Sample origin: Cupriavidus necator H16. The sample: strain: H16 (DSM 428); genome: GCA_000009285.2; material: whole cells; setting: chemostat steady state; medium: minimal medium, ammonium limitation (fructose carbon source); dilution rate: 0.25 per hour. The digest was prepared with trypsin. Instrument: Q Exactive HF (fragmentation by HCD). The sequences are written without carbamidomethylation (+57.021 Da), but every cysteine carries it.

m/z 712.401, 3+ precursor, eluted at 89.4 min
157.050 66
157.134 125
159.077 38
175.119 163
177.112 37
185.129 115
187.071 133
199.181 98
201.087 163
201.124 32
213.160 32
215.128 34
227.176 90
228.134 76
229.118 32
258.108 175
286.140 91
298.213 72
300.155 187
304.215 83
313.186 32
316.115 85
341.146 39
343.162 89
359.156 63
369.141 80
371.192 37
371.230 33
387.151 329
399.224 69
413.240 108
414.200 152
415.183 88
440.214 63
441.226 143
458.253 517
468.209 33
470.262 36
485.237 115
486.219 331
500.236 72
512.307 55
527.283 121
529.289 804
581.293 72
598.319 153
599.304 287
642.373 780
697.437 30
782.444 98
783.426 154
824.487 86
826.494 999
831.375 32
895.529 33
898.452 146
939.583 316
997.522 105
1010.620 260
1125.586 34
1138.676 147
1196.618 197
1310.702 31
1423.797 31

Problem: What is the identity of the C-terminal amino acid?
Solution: R, that is, arginine.

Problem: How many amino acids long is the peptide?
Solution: It contains 20 residues.

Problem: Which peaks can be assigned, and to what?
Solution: 175.119: y(1) +R; 458.253: y(3) +PW; 529.289: y(4) +A; 642.373: y(5) +L; 826.494: y(7) +IA; 939.583: y(8) +I; 1010.620: y(9) +A; 1138.676: y(10) +Q; 1423.797: y(13) +ADV; 187.071: b(2) +AD; 258.108: b(3) +A; 387.151: b(4) +E; 486.219: b(5) +V; 599.304: b(6) +L; 783.426: b(8) +LA; 898.452: b(9) +D; 997.522: b(10) +V; 1125.586: b(11) +Q; 1196.618: b(12) +A; 441.226: y(3)-17; 369.141: b(4)-18; 468.209: b(5)-18; 581.293: b(6)-18; 159.077: a(2); 359.156: a(4); 157.134: int. LA-28; 185.129: int. LA; 199.181: int. LL-28; 201.087: int. AE; 201.124: int. EV-28; 213.160: int. VL; 227.176: int. LL; 228.134: int. VQ; 229.118: int. EV; 286.140: int. ADV; 298.213: int. LLA; 300.155: int. AEV; 313.186: int. QAI; 316.115: int. DAE; 343.162: int. DVQ; 399.224: int. LADV; 413.240: int. AEVL; 414.200: int. ADVQ; 415.183: int. DAEV

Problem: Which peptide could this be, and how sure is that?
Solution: ADAEVLLADVQAIIALAPWR, almost certain